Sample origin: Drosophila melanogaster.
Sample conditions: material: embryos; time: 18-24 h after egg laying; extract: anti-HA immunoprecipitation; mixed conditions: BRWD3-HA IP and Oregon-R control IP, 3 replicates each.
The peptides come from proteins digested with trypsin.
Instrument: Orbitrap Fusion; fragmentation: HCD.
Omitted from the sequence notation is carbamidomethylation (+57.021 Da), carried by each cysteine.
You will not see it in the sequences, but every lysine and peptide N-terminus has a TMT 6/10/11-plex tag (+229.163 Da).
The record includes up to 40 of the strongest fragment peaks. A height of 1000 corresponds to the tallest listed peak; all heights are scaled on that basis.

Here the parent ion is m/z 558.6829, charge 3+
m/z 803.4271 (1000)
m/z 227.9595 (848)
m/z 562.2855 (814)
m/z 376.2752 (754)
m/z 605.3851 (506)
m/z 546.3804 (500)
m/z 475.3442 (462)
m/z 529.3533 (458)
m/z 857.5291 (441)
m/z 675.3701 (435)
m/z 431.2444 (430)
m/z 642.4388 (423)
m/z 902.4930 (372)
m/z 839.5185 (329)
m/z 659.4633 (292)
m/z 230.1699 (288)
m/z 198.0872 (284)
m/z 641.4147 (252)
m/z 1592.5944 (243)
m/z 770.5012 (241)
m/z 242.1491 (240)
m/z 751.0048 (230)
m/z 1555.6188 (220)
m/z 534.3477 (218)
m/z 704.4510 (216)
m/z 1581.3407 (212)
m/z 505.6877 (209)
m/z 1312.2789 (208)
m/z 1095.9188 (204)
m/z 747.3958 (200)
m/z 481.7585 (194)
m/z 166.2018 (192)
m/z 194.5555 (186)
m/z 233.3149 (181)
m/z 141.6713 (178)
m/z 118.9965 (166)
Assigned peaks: 376.2752 y1 +K | 475.3442 y2 +V | 546.3804 y3 +A | 659.4633 y4 +I | 431.2444 b2 +SN | 562.2855 b3 +M | 675.3701 b4 +L | 803.4271 b5 +Q | 902.4930 b6 +V | 529.3533 y3-NH3 | 642.4388 y4-NH3 | 242.1491 int. LQ | 230.1699 tag ion
Suggested sequence: SNMLQVLIAVK
Confidence: 0.99
Chemical formula: C70[13C]8H138N16[15N]2O19S | Theoretical neutral mass: 1673.0315 Da | Share of listed intensity explained: 51% | Measured neutral mass: 1673.027 Da